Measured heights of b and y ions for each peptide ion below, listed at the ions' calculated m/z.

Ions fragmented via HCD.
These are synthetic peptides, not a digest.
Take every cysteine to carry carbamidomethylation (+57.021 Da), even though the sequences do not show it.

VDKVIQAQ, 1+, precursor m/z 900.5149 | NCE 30
147.076 100 y1
218.114 170 y2
343.198 470 b3
346.172 120 y3
442.266 999 b4
459.256 160 y4
555.350 619 b5
683.409 240 b6
686.420 80 y6
754.446 270 b7

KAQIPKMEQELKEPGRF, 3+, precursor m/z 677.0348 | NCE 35
166.086 384 y1
200.139 138 b2
328.198 169 b3
367.203 46 y6++
379.209 31 y3
423.745 15 y7++
441.282 261 b4
463.760 31 b8++
476.262 999 y4
538.335 31 b5
552.296 31 y9++
592.311 46 b10++
605.304 430 y5
616.817 31 y10++
682.337 123 y11++
733.399 323 y6
746.385 138 y12++
777.421 31 b13++
794.911 722 y13++
846.483 200 y7
851.453 77 y14++
915.483 31 y15++
951.001 46 y16++
975.526 138 y8
1103.584 77 y9
1183.614 31 b10
1232.627 77 y10
1363.667 61 y11

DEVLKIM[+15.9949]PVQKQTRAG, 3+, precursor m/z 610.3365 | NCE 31
245.077 960 b2
330.693 38 y6++
344.145 500 b3
394.722 38 y7++
404.225 77 y4
423.225 38 b7++
457.229 115 b4
492.783 192 y9++
532.284 230 y5
566.301 230 y10++
585.324 38 b5
622.843 384 y11++
660.379 230 y6
686.890 692 y12++
698.408 77 b6
743.432 615 y13++
788.437 346 y7
792.966 269 y14++
845.444 154 b7
984.559 999 y9

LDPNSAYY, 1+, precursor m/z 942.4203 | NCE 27
326.171 10 b3
345.145 110 y2
440.214 60 b4
503.214 30 y4
527.246 200 b5
598.283 799 b6
617.257 10 y5
714.309 999 y6
761.346 579 b7
829.336 30 y7

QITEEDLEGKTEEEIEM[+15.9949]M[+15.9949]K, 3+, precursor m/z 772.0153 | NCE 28
147.113 143 y1
242.150 185 b2
294.148 57 y2
441.184 71 y3
472.240 585 b4
570.226 214 y4
678.805 214 y11++
683.310 185 y5
743.326 271 y12++
799.868 214 y13++
812.353 114 y6
857.382 442 y14++
921.903 428 y15++
941.395 171 y7
986.424 243 y16++
1036.948 999 y17++
1070.438 114 y8
1093.490 71 y18++
1171.486 228 y9
1356.602 71 y11

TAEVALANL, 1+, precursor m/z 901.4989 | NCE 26
173.092 70 b2
246.145 170 y2
302.135 310 b3
317.182 90 y3
401.203 350 b4
430.266 190 y4
472.240 989 b5
501.303 200 y5
585.324 999 b6
600.372 80 y6
656.361 819 b7
729.414 30 y7
770.404 250 b8

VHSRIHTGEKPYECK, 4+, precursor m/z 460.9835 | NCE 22
147.113 10 y1
237.135 200 b2
307.143 60 y2
348.655 200 y5++
365.709 70 b6++
382.544 20 b10+++
414.895 30 b11+++
416.233 10 b7++
469.249 20 b12+++
505.734 30 y8++
506.589 30 y12+++
509.265 60 b9++
512.264 70 b13+++
535.600 999 y13+++
556.258 100 y9++
565.607 40 b14+++
573.312 130 b10++
581.286 260 y14+++
593.352 10 b5
599.249 30 y4
696.302 90 y5

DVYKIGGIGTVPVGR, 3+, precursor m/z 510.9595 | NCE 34
175.119 60 y1
214.634 250 y4++
215.103 80 b2
232.140 50 y2
264.169 10 y5++
331.209 80 y3
378.166 20 b3
428.262 999 y4
506.261 10 b4
527.330 70 y5
619.345 30 b5
628.378 40 y6
658.888 30 y13++
676.366 10 b6
685.399 80 y7
733.388 40 b7
846.472 10 b8
903.493 20 b9
912.526 30 y10
1004.541 20 b10
1025.610 30 y11

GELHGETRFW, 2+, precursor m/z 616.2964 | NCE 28
187.071 100 b2
205.097 150 y1
300.155 30 b3
352.166 30 y2
437.214 200 b4
440.717 70 b8++
466.722 999 y7++
494.236 50 b5
508.267 20 y3
514.251 110 b9++
523.264 569 y8++
587.786 40 y9++
609.314 180 y4
623.278 60 b6
738.357 90 y5
795.378 939 y6
880.427 20 b8
932.437 330 y7
1027.496 140 b9
1045.521 50 y8

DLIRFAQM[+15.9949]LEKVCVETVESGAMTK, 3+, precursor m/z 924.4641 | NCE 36
147.113 718 y1
229.118 437 b2
248.160 624 y2
342.202 156 b3
379.201 312 y3
422.737 156 b7++
450.238 250 y4
496.255 468 b8++
498.303 219 b4
507.260 250 y5
594.292 562 y6
716.409 219 b6
723.334 437 y7
730.900 624 b12++
769.881 187 y14++
810.915 156 b13++
822.403 156 y8
844.468 593 b7
860.450 281 b14++
923.450 468 y9
924.971 999 b15++
975.495 187 b16++
991.503 343 b8
1052.493 500 y10
1104.587 375 b9
1151.561 250 y11
1233.630 500 b10
1311.592 343 y12
1410.660 219 y13

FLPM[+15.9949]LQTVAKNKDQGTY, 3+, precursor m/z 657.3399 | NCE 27
182.081 64 y1
261.160 276 b2
283.129 21 y2
468.209 43 y4
733.386 64 y13++
806.904 43 y14++
825.374 43 y7
847.438 21 b7
855.430 999 y15++
1024.506 43 y9

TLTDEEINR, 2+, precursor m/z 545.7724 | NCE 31
175.119 70 y1
215.139 320 b2
289.162 50 y2
316.187 40 b3
402.246 80 y3
438.707 40 y7++
495.249 10 y8++
531.289 120 y4
660.331 230 y5
775.358 250 y6
876.406 999 y7
989.490 10 y8

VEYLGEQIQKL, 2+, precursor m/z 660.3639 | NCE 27
132.102 10 y1
229.118 989 b2
260.197 410 y2
388.255 150 y3
392.182 669 b3
464.777 40 y8++
501.340 100 y4
505.266 100 b4
546.308 210 y9++
562.287 30 b5
594.817 10 b10++
610.830 20 y10++
629.398 100 y5
691.330 50 b6
758.441 90 y6
815.462 999 y7
819.388 90 b7
928.546 410 y8
932.472 100 b8
1060.531 80 b9
1091.609 629 y9
1220.652 80 y10